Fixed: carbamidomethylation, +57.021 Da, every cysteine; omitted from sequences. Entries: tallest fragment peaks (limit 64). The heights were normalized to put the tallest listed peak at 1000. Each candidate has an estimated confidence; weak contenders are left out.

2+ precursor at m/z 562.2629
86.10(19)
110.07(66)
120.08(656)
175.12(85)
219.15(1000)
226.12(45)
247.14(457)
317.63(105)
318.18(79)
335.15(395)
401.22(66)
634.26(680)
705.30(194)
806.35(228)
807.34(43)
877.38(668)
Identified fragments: 120.08 -> imm(F), 175.12 -> y1+, 219.15 -> a2+, 247.14 -> b2+, 317.63 -> y5++, 318.18 -> b3+, 335.15 -> y2+, 401.22 -> b4-H2O+, 634.26 -> y5+, 705.30 -> y6+, 806.35 -> y7+, 877.38 -> y8+
Candidate peptides:
1) FVATAPSDCR, firm
Mods: only the fixed ones; Molecular formula: C47H74N14O16S; Mass error: -1.4 ppm; Backbone bonds with an ion: 6 of 9; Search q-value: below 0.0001; Organism: Pseudomonas putida; Observed mass: 1122.511 Da

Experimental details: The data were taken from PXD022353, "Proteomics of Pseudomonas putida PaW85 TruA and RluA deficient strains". The sample under study is from Pseudomonas putida KT2440. Conditions of this sample: strain: PaW85 (KT2440 isogenic); material: whole cells; genotype: truA deletion; medium: M9 glucose + casamino acids; time: mid-log phase. The proteins underwent trypsin digestion. The measurements were made on LTQ Orbitrap XL.